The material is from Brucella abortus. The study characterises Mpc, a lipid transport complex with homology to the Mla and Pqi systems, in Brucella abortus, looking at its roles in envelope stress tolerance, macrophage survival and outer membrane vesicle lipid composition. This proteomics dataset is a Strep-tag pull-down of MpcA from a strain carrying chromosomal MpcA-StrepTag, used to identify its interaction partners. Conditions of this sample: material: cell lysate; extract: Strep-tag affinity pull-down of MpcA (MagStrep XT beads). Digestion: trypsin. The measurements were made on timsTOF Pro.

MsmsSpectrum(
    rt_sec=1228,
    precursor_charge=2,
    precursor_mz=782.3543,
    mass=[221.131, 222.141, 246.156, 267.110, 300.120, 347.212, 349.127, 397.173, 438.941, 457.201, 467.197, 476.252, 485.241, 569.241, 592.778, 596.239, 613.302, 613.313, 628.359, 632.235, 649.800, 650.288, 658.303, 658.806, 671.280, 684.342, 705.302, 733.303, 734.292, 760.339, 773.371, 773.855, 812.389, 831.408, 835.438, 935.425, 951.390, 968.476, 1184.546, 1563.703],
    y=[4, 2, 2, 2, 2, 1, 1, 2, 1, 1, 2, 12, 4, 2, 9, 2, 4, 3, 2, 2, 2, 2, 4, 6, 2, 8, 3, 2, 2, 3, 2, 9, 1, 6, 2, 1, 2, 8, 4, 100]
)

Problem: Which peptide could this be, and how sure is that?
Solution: TFMSEHFAHETAR [0.99]

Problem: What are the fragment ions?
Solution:
mz,ion
246.16,y2
476.25,y4
613.30,y5
684.34,y6
831.41,y7
968.48,y8
1184.55,y10
592.78,y10^2
658.30,y11^2
467.20,b4
596.24,b5
733.30,b6
951.39,b8
221.13,a2
705.30,a6
773.86,precursor-NH3^2
1563.70,precursor
658.81,y11^2 isotope